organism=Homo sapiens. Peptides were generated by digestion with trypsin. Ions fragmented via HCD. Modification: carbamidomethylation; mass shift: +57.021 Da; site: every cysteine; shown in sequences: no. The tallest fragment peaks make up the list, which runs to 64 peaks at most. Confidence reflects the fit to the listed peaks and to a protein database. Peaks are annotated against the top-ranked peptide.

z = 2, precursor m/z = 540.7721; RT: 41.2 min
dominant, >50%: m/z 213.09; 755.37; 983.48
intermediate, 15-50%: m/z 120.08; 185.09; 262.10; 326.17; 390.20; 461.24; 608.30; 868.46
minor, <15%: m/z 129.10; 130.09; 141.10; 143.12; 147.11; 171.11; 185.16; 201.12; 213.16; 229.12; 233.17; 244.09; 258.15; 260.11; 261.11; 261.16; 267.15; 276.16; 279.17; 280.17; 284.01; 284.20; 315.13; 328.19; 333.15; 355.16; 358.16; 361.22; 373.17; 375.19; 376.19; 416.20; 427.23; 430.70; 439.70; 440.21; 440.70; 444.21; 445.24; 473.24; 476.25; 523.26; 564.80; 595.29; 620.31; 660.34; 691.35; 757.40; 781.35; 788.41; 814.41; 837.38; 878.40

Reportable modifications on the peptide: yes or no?
No, nothing to report.

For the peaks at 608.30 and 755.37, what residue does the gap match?
A gap of 147.07 fits phenylalanine (F), residue mass 147.07.

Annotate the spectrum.
y1 (147.11) | y2 (276.16) | y3 (390.20) | y4 (461.24) | y5 (608.30) | y6 (755.37) | y7 (868.46) | y8 (983.48) | b2 (213.09) | b3 (326.17) | b4 (473.24) | b5 (620.31) | b6 (691.35) | y1-H2O (129.10) | y1-NH3 (130.09) | y2-H2O (258.15) | y3-NH3 (373.17) | y4-NH3 (444.21) | a2 (185.09) | a4 (445.24) | DL-CO internal (201.12) | DL internal (229.12) | NE internal (244.09) | ANE internal (315.13) | FAN internal (333.15) | DLF internal (376.19) | DLFF internal (523.26) | F immonium (120.08)

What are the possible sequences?
PDLFFANEK
P(correct): 99%

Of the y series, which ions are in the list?
y1, y2, y3, y4, y5, y6, y7 and y8.

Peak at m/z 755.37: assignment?
Assignment for m/z 755.37: y6, i.e. the last 6 residues (FFANEK), charge 1+.